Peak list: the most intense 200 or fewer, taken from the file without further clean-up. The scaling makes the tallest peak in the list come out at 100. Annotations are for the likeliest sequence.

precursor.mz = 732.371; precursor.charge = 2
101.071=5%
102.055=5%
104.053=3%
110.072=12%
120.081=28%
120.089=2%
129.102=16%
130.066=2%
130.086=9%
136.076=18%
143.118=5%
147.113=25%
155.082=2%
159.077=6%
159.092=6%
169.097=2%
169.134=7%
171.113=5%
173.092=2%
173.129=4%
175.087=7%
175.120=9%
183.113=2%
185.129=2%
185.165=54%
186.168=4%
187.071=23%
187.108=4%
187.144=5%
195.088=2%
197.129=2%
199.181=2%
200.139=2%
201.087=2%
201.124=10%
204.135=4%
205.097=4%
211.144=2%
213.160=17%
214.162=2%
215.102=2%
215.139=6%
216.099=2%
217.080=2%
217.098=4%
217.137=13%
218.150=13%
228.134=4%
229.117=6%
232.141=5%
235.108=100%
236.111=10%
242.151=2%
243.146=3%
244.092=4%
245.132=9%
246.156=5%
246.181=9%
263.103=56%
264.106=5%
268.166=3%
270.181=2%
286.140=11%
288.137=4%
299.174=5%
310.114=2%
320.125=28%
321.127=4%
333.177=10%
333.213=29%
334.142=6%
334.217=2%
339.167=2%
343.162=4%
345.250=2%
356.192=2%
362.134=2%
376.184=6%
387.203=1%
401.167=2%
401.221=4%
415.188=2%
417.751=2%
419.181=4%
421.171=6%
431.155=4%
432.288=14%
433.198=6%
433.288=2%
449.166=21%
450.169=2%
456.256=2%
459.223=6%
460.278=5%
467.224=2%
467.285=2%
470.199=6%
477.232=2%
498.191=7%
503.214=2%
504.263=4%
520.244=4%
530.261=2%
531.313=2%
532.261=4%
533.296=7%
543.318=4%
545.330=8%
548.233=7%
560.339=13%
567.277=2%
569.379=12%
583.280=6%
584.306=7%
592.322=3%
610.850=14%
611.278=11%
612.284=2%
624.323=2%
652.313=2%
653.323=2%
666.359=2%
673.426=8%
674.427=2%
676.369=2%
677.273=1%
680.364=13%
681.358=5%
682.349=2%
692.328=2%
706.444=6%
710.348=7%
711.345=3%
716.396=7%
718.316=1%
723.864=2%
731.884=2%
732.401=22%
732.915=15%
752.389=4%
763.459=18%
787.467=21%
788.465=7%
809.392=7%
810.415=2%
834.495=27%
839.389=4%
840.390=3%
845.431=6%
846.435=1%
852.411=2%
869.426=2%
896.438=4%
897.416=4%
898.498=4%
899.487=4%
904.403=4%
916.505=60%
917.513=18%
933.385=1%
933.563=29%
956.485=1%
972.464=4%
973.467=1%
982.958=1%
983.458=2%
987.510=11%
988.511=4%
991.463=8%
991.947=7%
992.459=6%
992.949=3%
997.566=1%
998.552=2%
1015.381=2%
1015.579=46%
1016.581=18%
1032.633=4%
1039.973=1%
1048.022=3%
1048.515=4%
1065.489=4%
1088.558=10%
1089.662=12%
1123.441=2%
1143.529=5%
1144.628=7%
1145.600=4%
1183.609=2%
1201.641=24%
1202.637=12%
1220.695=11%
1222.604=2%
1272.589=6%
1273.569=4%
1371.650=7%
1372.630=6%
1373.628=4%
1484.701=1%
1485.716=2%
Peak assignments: 147.113 y1, 246.181 y2, 333.213 y3, 560.339 y5, 673.426 y6, 787.467 y7, 916.505 y8, 1015.579 y9, 1144.628 y10, 1201.641 y11, 263.103 b2, 320.125 b3, 449.166 b4, 548.233 b5, 677.273 b6, 904.403 b8, 129.102 y1-H2O, 130.086 y1-NH3, 543.318 y5-NH3, 898.498 y8-H2O, 899.487 y8-NH3, 997.566 y9-H2O, 998.552 y9-NH3, 592.322 y11-H2O++, 431.155 b4-H2O, 235.108 a2, 421.171 a4, 520.244 a5, 723.864 precursor-NH3++, 159.077 internal GE-CO, 169.097 internal VS-H2O, 187.071 internal GE, 187.108 internal VS, 200.139 internal NL-CO, 201.124 internal EV-CO, 205.097 internal FG, 216.099 internal EN-CO, 228.134 internal NL, 229.117 internal EV, 242.151 internal LQ, 244.092 internal EN, 286.140 internal GEV, 334.142 internal FGE, 343.162 internal VEN, 356.192 internal NLQ, 101.071 Imm-Q, 102.055 Imm-E, 120.081 Imm-F, 236.111 a2 13C, 264.106 b2 13C, 321.127 b3 13C, 334.217 y3 13C, 450.169 b4 13C, 674.427 y6 13C, 788.465 y7 13C, 917.513 y8 13C, 1016.581 y9 13C, 1202.637 y11 13C
Best hit: DFGEVENLQVSVK, probability 99%
Molecular formula: C64H102N16O23 | Calculated monoisotopic mass: 1462.7304 Da | Intensity explained: 48% | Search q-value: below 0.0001 | Observed mass: 1462.727 Da | Order not fixed by the main ion series: D1-F2, Q9-V10
Looks chimeric with: VLSTDGHIVEGNYEFTVDAK, charge 3, m/z 732.02; its peaks: 213.160 b2, 218.150 y2, 333.177 y3, 533.296 y5, 680.364 y6, 710.348 b7, 972.464 y8, 1143.529 y10, 1222.604 b12, 1371.650 y12

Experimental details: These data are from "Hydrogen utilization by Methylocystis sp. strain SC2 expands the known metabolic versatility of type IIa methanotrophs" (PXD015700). The sample is from Methylocystis hydrogenophila. The study tests whether the type IIa methanotroph Methylocystis sp. strain SC2 can use hydrogen together with methane to raise biomass and protein yield. Cultures were grown at different CH4/O2 ratios with or without added H2, and their proteomes were compared by label-free proteomics. Recorded for this sample: strain: SC2; material: cells. enzyme=trypsin. The mass spectrometer was Q Exactive.